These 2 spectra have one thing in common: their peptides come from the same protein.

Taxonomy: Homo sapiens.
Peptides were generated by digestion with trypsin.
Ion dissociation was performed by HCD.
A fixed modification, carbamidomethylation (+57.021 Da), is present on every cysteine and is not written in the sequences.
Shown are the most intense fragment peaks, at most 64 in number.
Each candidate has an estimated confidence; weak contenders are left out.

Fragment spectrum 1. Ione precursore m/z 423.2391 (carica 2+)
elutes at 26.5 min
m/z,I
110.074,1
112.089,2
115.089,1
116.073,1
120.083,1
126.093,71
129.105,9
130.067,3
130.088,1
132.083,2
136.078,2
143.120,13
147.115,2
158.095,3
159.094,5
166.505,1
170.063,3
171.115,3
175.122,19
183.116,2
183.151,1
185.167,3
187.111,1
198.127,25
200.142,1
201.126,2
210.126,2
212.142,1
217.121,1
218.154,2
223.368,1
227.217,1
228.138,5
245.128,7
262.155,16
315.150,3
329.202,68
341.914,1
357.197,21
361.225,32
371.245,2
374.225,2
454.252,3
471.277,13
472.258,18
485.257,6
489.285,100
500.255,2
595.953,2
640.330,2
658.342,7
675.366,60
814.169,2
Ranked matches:
* [Acetyl]-KWQVSR, 0.98
Fragment ions: 175.12 y1, 262.16 y2, 361.23 y3, 489.29 y4, 675.37 y5, 171.12 b1, 357.20 b2, 485.26 b3, 158.10 y1-NH3, 245.13 y2-NH3, 471.28 y4-H2O, 472.26 y4-NH3, 658.34 y5-NH3, 143.12 a1, 329.20 a2, 187.11 int. VS, 200.14 int. QV-CO, 228.14 int. QV, 315.15 int. WQ, 112.09 imm. R-NH3, 159.09 imm. W

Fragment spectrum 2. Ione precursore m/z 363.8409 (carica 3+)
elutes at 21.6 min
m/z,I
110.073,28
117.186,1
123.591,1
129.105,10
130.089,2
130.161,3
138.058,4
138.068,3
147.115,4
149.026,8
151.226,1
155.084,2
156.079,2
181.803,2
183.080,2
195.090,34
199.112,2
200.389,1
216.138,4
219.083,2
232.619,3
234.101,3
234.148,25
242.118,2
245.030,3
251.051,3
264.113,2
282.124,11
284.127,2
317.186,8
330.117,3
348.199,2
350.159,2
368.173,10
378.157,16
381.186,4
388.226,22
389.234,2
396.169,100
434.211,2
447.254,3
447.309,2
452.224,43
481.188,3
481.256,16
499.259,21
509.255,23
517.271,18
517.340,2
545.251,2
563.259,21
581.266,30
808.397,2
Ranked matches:
* HGSNIEAM[Oxidation]SK, 0.99
Fragment ions: 147.12 y1, 234.15 y2, 381.19 y3, 452.22 y4, 581.27 y5, 808.40 y7, 195.09 b2, 282.12 b3, 396.17 b4, 509.26 b5, 129.11 y1-H2O, 130.09 y1-NH3, 216.14 y2-H2O, 317.19 y3-CH4SO, 388.23 y4-CH4SO, 434.21 y4-H2O, 517.27 y5-CH4SO, 563.26 y5-H2O, 264.11 b3-H2O, 378.16 b4-H2O, 368.17 a4, 481.26 a5, 219.08 int. AM[Oxidation], 110.07 imm. H

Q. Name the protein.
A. Acetyl-CoA acetyltransferase, cytosolic (ACAT2, Q9BWD1).

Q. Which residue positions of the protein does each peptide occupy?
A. KWQVSR (170-175), HGSNIEAMSK (224-233).

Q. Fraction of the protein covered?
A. They cover 4% of the protein, 16 of its 397 residues.